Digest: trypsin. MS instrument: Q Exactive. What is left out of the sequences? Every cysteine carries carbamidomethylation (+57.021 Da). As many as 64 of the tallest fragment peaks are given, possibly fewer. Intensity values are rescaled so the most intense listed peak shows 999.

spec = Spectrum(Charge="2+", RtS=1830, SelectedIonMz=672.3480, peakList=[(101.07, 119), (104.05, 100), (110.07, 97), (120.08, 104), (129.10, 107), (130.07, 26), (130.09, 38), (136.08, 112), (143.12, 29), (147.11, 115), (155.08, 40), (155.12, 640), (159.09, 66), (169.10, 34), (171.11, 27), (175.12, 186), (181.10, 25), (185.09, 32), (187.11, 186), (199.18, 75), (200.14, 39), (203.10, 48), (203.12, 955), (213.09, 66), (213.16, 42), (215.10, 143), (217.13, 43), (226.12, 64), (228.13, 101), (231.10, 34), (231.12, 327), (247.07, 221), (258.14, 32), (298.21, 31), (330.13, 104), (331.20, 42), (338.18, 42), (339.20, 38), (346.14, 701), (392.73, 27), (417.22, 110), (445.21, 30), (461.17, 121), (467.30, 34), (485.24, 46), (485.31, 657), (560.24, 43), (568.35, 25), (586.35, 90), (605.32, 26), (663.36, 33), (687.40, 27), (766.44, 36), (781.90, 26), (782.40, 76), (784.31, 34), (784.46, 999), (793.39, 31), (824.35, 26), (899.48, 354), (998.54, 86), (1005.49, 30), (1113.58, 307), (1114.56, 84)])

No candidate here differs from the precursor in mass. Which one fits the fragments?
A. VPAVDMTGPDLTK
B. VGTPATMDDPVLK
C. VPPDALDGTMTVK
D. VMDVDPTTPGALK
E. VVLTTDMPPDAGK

D - VMDVDPTTPGALK. Matched b and y ion counts: 1 for A, 2 for B, 1 for C, 13 for D and 1 for E.

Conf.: confident, 99%
Fragment annotation: 784.46 is y8, 203.12 is a2, 346.14 is b3, 485.31 is y5, 899.48 is y9, 231.12 is b2, 1113.58 is y11, 247.07 is int(MD), 187.11 is int(DV-CO), 215.10 is int(DV), 461.17 is int(MDVD), 147.11 is y1, 417.22 is a4, 129.10 is y1-H2O, 330.13 is int(DVD), 104.05 is immonium M, 586.35 is y6, 998.54 is y10, 213.09 is int(DP), 226.12 is int(PGA), 203.10 is int(TT), 560.24 is b5, 155.08 is int(PG), 130.09 is y1-NH3, 339.20 is int(PGAL), 766.44 is y8-H2O, 185.09 is int(DP-CO), 445.21 is b4, 687.40 is y7, 392.73 is y8(2+), 568.35 is y6-H2O